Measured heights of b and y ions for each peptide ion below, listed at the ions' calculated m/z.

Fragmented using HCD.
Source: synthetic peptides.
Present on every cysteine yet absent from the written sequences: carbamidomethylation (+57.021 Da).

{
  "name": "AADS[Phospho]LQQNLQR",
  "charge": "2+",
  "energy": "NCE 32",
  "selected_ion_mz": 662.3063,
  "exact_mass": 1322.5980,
  "mass": [143.0815, 175.1190, 303.1775, 416.2616, 530.3045, 658.3631, 786.4217, 899.5057, 1066.5042],
  "i": [210, 519, 519, 300, 390, 969, 999, 220, 120],
  "ann": ["b2", "y1", "y2", "y3", "y4", "y5", "y6", "y7", "y8"]
}

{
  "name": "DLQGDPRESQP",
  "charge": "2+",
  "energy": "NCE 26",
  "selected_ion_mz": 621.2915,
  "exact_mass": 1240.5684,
  "mass": [116.0706, 229.1183, 357.1768, 507.2360, 713.3577, 828.3846, 885.4061, 998.4537, 1013.4647, 1126.5123],
  "i": [649, 340, 280, 190, 999, 120, 599, 140, 190, 659],
  "ann": ["y1", "b2", "b3", "y9++", "y6", "y7", "y8", "b9", "y9", "b10"]
}

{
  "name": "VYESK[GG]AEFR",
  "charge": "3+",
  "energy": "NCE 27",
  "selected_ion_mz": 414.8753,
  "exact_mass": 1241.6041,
  "mass": [175.1190, 263.1390, 322.1874, 382.7061, 392.1816, 426.2221, 451.2299, 479.2137, 490.7434, 522.2671, 534.7535, 572.2751, 764.4050, 851.4370, 980.4796],
  "i": [130, 280, 569, 70, 30, 250, 509, 20, 60, 999, 70, 290, 130, 509, 110],
  "ann": ["y1", "b2", "y2", "y5++", "b3", "y6++", "y3", "b4", "y7++", "y4", "b8++", "y8++", "y5", "y6", "y7"]
}

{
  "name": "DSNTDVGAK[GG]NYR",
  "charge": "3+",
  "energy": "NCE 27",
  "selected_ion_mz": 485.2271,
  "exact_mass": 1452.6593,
  "mass": [175.1190, 203.0663, 317.1092, 338.1823, 347.6852, 383.2037, 411.7145, 418.1569, 452.2252, 461.2487, 518.7621, 533.1838, 569.2860, 626.3074, 669.8235, 689.2737, 694.3631, 760.3108, 765.4002, 822.4217, 921.4901, 1036.5171, 1137.5647],
  "i": [100, 390, 30, 150, 200, 210, 470, 70, 519, 549, 200, 70, 480, 320, 50, 20, 280, 20, 220, 999, 200, 220, 20],
  "ann": ["y1", "b2", "b3", "y2", "y4++", "y5++", "y6++", "b4", "y3", "y7++", "y8++", "b5", "y9++", "y10++", "y11++", "b7", "y4", "b8", "y5", "y6", "y7", "y8", "y9"]
}

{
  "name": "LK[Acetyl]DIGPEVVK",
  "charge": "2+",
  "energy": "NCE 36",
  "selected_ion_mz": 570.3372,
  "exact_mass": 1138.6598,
  "mass": [147.1128, 246.1812, 284.1969, 345.2496, 371.2289, 399.2238, 512.3079, 513.7951, 569.3293, 571.3450, 628.3665, 741.4505, 795.4247, 856.4775, 1026.5830],
  "i": [160, 200, 390, 130, 30, 490, 10, 50, 40, 220, 659, 420, 40, 999, 220],
  "ann": ["y1", "y2", "b2", "y3", "y7++", "b3", "b4", "y9++", "b5", "y5", "y6", "y7", "b7", "y8", "y9"]
}

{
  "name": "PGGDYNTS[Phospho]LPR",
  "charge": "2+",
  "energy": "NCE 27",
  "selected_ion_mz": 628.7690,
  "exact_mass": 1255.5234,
  "mass": [155.0815, 175.1190, 212.1030, 272.1717, 327.1299, 385.2558, 490.1932, 604.2361, 930.4081, 1102.4564, 1159.4779],
  "i": [210, 170, 90, 999, 490, 160, 160, 80, 150, 120, 280],
  "ann": ["b2", "y1", "b3", "y2", "b4", "y3", "b5", "b6", "y7", "y9", "y10"]
}